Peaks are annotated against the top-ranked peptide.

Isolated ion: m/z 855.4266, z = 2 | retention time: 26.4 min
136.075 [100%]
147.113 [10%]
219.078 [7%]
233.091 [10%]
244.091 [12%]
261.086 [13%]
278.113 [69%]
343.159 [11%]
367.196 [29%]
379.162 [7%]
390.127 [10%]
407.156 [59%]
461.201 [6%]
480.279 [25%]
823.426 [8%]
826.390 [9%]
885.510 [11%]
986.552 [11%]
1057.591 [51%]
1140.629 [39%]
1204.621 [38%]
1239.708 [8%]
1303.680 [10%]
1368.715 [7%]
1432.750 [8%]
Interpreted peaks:
- Y immonium, 136.075
- y1, 147.113
- NE internal, 244.091
- b2-17, 261.086
- b2, 278.113
- NEV internal, 343.159
- y3, 367.196
- a3, 379.162
- b3-17, 390.127
- b3, 407.156
- y4, 480.279
- y10, 1204.621
- y11, 1303.680
- y12, 1432.750
Top hit: YNEVM[Dioxidation]ATYLLLGYK
Estimated confidence: very low, 35%
Competing matches: other [medium, 65%]
Precursor neutral mass: 1708.839 Da

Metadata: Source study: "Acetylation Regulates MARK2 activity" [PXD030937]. Sample source (organism): Homo sapiens. Conditions of this sample: strain: 293A; material: immunopurified MARK2 gel band from transfected cells; genotype: MARK2-K82R (kinase inactive) overexpression. Digestion: trypsin. Setup: Q Exactive HF, HCD.